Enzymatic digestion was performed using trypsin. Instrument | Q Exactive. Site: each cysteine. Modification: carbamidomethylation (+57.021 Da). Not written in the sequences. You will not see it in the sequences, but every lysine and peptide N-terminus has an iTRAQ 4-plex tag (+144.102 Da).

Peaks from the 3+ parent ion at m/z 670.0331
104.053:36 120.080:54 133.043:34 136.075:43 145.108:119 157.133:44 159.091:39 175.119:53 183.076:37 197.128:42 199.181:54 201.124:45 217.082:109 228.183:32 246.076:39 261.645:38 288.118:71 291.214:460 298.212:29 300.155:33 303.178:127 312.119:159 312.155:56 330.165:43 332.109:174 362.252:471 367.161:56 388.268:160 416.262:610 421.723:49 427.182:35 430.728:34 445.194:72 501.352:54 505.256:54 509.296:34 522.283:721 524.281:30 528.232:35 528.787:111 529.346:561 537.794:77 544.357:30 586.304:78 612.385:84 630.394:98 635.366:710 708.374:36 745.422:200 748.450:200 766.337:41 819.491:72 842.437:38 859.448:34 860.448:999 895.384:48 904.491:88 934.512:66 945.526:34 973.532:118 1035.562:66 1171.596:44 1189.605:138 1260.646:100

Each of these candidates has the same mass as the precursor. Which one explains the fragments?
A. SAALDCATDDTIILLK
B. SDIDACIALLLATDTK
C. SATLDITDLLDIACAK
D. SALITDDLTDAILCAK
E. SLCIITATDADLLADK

Answer: D, SALITDDLTDAILCAK. The matched b and y ions number 2 for A, 1 for B, 7 for C, 18 for D and 2 for E.

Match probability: 99%
Peak assignments: {"imm(C(cam))": 133.043, "cleaved tag": 145.108, "internal-TD": 217.082, "y3++": 261.645, "internal-TDA": 288.118, "y1": 291.214, "internal-ALI": 298.212, "internal-DAI": 300.155, "b2": 303.178, "internal-ITD-H2O": 312.155, "internal-ITD": 330.165, "internal-TDD": 332.109, "y2": 362.252, "a3": 388.268, "b3": 416.262, "internal-ITDD": 445.194, "a4": 501.352, "y3-NH3": 505.256, "y3": 522.283, "b4": 529.346, "b5-H2O": 612.385, "b5": 630.394, "y4": 635.366, "b6": 745.422, "y5": 748.450, "y6": 819.491, "b7-H2O": 842.437, "b7": 860.448, "y7": 934.512, "b8": 973.532, "y8": 1035.562, "b10-H2O": 1171.596, "b10": 1189.605, "b11": 1260.646}